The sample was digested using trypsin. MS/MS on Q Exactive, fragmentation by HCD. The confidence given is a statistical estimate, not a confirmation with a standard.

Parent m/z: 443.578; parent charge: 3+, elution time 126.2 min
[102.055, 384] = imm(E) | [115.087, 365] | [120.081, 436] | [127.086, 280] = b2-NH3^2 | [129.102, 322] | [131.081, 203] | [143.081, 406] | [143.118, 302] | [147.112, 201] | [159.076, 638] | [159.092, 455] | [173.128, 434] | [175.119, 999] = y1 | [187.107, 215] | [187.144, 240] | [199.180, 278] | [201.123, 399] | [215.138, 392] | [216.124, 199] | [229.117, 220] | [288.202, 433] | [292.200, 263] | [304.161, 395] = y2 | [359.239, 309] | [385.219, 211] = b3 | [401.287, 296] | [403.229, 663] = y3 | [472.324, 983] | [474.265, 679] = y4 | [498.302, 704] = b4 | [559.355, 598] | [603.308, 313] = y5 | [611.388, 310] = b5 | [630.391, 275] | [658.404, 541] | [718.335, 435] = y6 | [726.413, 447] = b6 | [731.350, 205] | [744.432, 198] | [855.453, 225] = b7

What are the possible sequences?
LRDLLDEAVER
Confidence: near certain